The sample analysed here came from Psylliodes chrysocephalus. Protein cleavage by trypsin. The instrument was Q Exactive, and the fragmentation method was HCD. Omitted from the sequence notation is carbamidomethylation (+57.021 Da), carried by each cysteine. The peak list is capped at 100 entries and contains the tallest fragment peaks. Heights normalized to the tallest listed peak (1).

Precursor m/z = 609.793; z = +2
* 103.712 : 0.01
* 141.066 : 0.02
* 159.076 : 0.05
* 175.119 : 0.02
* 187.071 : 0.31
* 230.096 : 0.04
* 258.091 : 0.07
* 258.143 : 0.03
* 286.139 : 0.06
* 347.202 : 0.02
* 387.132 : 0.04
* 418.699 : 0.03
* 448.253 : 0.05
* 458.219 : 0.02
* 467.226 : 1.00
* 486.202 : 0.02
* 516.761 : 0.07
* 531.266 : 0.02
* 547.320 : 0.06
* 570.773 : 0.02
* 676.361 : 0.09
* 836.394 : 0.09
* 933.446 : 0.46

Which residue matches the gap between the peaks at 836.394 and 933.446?
The spacing of 97.052 matches proline (P), whose residue mass is 97.053.

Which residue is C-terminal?
Arginine (R)

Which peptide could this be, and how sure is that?
GEVPCEVTTAR
Match probability: 0.99

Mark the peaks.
{"y1": 175.119, "y3": 347.202, "y4": 448.253, "y5": 547.320, "y6": 676.361, "y7": 836.394, "y7²⁺": 418.699, "y8": 933.446, "y8²⁺": 467.226, "y9²⁺": 516.761, "b2": 187.071, "b3": 286.139, "y8-H2O²⁺": 458.219, "a2": 159.076, "a3": 258.143, "PC-CO internal": 230.096, "PC internal": 258.091, "PCE internal": 387.132, "EVPC internal": 486.202}

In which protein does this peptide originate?
Oligomycin sensitivity conferral protein (PSYICH_LOCUS4849, A0A9P0CPJ2), residues 133 to 143.

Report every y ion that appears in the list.
y1, y3, y4, y5, y6, y7, y8 and y9.

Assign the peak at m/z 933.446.
The peak at m/z 933.446 belongs to y8, i.e. the last 8 residues (PCEVTTAR), charge 1+.

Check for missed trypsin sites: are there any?
None present.